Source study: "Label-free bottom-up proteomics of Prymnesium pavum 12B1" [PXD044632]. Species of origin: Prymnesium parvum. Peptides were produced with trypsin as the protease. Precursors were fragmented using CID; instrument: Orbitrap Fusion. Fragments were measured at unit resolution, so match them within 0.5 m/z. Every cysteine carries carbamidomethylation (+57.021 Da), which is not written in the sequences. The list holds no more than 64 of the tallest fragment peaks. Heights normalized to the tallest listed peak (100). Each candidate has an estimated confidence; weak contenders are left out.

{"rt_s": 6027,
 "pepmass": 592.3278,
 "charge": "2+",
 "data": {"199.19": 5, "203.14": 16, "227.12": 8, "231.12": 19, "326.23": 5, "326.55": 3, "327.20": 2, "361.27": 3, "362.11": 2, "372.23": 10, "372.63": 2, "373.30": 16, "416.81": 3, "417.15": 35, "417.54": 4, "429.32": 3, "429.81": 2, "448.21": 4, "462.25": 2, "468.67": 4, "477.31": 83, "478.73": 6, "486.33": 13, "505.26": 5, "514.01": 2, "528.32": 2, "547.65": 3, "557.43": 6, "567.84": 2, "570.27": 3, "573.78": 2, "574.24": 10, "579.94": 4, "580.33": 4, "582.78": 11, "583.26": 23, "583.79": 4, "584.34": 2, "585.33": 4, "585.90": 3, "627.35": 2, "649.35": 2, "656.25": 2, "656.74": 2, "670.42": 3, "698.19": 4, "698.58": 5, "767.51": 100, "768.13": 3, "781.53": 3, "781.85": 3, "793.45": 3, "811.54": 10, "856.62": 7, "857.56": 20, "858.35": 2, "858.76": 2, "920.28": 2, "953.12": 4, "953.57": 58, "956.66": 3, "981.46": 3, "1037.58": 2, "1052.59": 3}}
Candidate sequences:
- MVWPIALPEK, 0.99
Formula: C57H90N12O13S
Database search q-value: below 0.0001
Observed mass: 1182.641 Da
Peaks accounted for: y3 373.30; y4 486.33; y5 557.43; y7 767.51; y8 953.57; y8(2+) 477.31; y9 1052.59; b2 231.12; b3 417.15; b5 627.35; b6 698.58; b7 811.54; b9 1037.58; b7-H2O 793.45; a2 203.14; precursor-H2O(2+) 583.26